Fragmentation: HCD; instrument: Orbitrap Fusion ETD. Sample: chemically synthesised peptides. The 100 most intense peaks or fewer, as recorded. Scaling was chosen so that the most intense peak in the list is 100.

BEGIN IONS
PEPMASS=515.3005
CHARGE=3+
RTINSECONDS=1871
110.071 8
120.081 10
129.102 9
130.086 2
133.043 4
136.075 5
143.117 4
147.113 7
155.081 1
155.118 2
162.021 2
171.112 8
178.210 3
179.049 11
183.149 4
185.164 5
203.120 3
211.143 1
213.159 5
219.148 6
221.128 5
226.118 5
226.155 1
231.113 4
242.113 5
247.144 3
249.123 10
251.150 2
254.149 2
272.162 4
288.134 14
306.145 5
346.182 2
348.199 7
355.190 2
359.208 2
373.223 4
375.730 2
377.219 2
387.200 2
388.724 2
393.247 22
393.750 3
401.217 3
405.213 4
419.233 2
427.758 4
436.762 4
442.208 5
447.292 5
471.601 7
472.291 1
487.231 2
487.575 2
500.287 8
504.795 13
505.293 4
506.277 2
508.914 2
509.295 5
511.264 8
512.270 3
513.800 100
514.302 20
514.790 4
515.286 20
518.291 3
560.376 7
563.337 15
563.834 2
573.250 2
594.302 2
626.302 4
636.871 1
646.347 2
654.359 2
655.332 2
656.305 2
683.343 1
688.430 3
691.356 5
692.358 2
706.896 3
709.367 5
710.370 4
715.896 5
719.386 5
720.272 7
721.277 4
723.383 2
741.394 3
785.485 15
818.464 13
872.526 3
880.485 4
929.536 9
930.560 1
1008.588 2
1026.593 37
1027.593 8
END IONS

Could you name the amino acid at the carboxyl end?
Lysine, written K.

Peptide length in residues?
15 amino acid residues.

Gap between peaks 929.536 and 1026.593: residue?
Between the peaks lies a gap of 97.057, matching proline (P), for which the residue mass is 97.053.

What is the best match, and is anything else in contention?
GITFVPGSPQLTAKK
Estimated probability: 0.99

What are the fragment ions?
ion	m/z
imm(F)	120.081
y1-H2O	129.102
y1-NH3	130.086
a2	143.117
y1	147.113
int PG	155.081
b2	171.112
int FV-CO	219.148
int TF-CO	221.128
int PQ	226.118
int TF-H2O	231.113
int PGS	242.113
int FV	247.144
int TF	249.123
b3-H2O	254.149
b3	272.162
y7(2+)	393.247
y7(2+) iso1	393.750
b4-H2O	401.217
b4	419.233
y8-H2O(2+)	427.758
y8(2+)	436.762
y4	447.292
b5-H2O	500.287
y10-H2O(2+)	504.795
y10-H2O(2+) iso1	505.293
precursor-H2O(3+)	509.295
b5	518.291
y5	560.376
y11(2+)	563.337
y11(2+) iso1	563.834
y12(2+)	636.871
b7-H2O	654.359
y6	688.430
b8-H2O	741.394
y7	785.485
y8	872.526
y9	929.536
y10-H2O	1008.588
y10	1026.593
y10 iso1	1027.593

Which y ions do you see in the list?
y1, y4, y5, y6, y7, y8, y9, y10, y11 and y12.

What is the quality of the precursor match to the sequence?
A theoretical m/z of 515.2996 puts the error at +1.7 ppm.

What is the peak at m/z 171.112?
You are looking at b2 at m/z 171.112, which corresponds to the first 2 residues (GI), charge 1+.

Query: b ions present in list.
b2, b3, b4 and b5.